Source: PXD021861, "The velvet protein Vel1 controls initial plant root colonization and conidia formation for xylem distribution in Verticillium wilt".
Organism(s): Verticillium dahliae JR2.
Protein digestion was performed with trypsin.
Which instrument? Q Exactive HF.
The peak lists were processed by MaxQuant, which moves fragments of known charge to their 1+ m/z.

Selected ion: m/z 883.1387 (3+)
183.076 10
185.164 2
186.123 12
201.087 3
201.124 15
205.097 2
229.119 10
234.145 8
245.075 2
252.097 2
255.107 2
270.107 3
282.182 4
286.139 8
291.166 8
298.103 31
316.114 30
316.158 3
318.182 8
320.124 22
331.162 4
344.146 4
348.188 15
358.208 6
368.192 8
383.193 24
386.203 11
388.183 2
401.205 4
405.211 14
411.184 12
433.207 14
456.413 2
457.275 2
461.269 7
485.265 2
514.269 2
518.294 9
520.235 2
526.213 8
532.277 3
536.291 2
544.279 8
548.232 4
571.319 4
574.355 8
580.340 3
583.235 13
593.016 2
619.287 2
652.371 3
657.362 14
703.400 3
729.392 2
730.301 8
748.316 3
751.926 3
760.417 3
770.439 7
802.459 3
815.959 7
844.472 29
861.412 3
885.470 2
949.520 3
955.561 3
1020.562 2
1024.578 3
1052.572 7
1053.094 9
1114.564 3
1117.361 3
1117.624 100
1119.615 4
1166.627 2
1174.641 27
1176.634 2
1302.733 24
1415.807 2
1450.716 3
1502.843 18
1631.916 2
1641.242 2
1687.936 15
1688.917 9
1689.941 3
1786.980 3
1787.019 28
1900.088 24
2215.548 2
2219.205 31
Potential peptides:
#1 EADIDGFLVGGASLK[Carbamidomethyl]PAFVEIINSK (likely, 75%)
Marked peaks:
mz,ion
234.15,y2
348.19,y3
461.27,y4
574.36,y5
703.40,y6
802.46,y7
949.52,y8
1020.56,y9
1117.62,y10
1302.73,y11
1415.81,y12
1502.84,y13
751.93,y13(2+)
815.96,y15(2+)
1687.94,y16
844.47,y16(2+)
1787.02,y17
1900.09,y18
2219.21,y21
1166.63,y22(2+)
201.09,b2
316.11,b3
748.32,b7
861.41,b8
331.16,y3-17
183.08,b2-18
298.10,b3-18
411.18,b4-18
526.21,b5-18
583.24,b6-18
730.30,b7-18
201.12,SL internal
205.10,GF internal
229.12,DI internal
286.14,IDG internal
318.18,GFL internal
320.12,DGF internal
344.15,DID internal
433.21,IDGF internal
457.28,ASLK[Carbamidomethyl] internal
544.28,PAFVE internal
657.36,PAFVEI internal